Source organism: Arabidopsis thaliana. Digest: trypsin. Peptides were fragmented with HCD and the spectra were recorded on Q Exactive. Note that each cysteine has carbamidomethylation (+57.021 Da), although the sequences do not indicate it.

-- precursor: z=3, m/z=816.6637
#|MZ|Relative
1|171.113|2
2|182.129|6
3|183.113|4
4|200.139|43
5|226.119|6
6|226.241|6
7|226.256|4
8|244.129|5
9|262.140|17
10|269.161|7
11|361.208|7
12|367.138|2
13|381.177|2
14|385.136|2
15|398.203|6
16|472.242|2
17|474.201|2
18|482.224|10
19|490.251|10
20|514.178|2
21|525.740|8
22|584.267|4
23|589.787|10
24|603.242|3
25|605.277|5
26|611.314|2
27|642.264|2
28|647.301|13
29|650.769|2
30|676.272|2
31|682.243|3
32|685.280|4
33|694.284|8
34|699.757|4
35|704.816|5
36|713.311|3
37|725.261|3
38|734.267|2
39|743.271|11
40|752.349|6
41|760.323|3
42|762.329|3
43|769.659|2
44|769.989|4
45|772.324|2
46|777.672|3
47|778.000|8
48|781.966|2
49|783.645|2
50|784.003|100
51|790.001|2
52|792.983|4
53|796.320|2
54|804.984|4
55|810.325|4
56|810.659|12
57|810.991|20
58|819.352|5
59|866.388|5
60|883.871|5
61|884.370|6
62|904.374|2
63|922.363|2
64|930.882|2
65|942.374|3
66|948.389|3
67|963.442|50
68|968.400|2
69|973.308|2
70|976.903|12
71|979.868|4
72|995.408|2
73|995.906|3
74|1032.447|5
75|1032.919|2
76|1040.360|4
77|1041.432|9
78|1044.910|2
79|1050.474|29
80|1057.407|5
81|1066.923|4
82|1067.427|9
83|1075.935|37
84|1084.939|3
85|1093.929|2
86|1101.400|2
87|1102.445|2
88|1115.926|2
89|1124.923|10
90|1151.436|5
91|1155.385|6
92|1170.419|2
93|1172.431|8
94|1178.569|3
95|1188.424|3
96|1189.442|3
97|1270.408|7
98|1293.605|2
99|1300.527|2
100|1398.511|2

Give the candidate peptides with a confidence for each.
1) AKS[+79.9663]EGEENDDDKSPNFDEVDK, probability 99%

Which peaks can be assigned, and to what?
* 182.129 = b2-H2O
* 183.113 = b2-NH3
* 200.139 = b2
* 244.129 = y2-H2O
* 262.140 = y2
* 269.161 = b3-H3PO4
* 361.208 = y3
* 367.138 = b3
* 398.203 = b4-H3PO4
* 472.242 = y4-H2O
* 474.201 = internal PNFD
* 482.224 = y8(2+)
* 490.251 = y4
* 525.740 = y9(2+)
* 584.267 = b6-H3PO4
* 589.787 = y10(2+)
* 603.242 = internal PNFDE
* 605.277 = y5
* 647.301 = y11(2+)
* 650.769 = b12-H3PO4(2+)
* 682.243 = b6
* 694.284 = b13-H3PO4(2+)
* 699.757 = b12(2+)
* 704.816 = y12(2+)
* 713.311 = b7-H3PO4
* 734.267 = b13-H2O(2+)
* 743.271 = b13(2+)
* 752.349 = y6
* 762.329 = y13(2+)
* 784.003 = p-H3PO4(3+)
* 792.983 = y20(3+)
* 810.659 = p-H2O(3+)
* 810.991 = p-NH3(3+)
* 819.352 = y14(2+)
* 866.388 = y7
* 883.871 = y15(2+)
* 884.370 = y15(2+) iso1
* 922.363 = b16(2+)
* 930.882 = b17-H3PO4(2+)
* 942.374 = b9-H3PO4
* 948.389 = y16(2+)
* 963.442 = y8
* 976.903 = y17(2+)
* 979.868 = b17(2+)
* 995.408 = b18-H3PO4(2+)
* 995.906 = b18-H3PO4(2+) iso1
* 1032.919 = y18-NH3(2+)
* 1040.360 = b9
* 1041.432 = y18(2+)
* 1050.474 = y9
* 1057.407 = b10-H3PO4
* 1075.935 = y19-H3PO4(2+)
* 1093.929 = b19(2+)
* 1102.445 = b20-H3PO4(2+)
* 1115.926 = y19-H2O(2+)
* 1124.923 = y19(2+)
* 1151.436 = b20(2+)
* 1155.385 = b10
* 1172.431 = b11-H3PO4
* 1178.569 = y10
* 1270.408 = b11
* 1293.605 = y11
* 1300.527 = b12-H3PO4
* 1398.511 = b12